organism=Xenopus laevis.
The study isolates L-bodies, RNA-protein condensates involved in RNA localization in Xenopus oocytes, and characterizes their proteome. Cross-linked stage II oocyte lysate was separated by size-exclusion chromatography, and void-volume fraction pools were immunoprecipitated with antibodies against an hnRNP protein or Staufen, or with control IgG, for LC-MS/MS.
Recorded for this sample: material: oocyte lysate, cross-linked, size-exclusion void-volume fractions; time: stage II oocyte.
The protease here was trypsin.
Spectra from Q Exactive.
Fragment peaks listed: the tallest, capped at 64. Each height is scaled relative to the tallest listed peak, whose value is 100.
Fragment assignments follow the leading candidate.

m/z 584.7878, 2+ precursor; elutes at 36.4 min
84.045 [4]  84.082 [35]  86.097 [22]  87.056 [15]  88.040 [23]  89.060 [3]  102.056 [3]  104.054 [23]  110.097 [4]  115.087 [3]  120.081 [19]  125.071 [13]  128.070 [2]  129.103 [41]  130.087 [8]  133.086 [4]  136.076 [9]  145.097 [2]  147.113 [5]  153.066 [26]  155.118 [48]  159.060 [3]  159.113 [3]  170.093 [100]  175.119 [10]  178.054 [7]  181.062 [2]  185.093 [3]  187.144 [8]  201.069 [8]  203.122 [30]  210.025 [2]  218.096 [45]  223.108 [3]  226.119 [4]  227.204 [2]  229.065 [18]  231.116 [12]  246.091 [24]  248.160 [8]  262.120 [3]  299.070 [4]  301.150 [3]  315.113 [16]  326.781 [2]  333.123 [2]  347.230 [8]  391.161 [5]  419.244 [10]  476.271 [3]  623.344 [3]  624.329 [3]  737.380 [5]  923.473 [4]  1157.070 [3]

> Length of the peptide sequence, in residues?
10 amino acid residues.

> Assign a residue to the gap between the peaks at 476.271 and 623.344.
A gap of 147.073 fits phenylalanine (F), residue mass 147.068.

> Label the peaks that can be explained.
{"147.113": "y1 +K", "248.160": "y2 +T", "347.230": "y3 +V", "476.271": "y4 +E", "623.344": "y5 +F", "737.380": "y6 +N", "246.091": "b2 +NM", "333.123": "b3 +S", "129.103": "y1-H2O", "130.087": "y1-NH3", "229.065": "b2-NH3", "315.113": "b3-H2O", "87.056": "a1", "218.096": "a2", "301.150": "int. SVN", "391.161": "int. NFE", "84.045": "imm E-H2O", "84.082": "imm K-NH3", "102.056": "imm E", "104.054": "imm M", "120.081": "imm F"}

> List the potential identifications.
NMSVNFEVTK
Posterior probability: 99%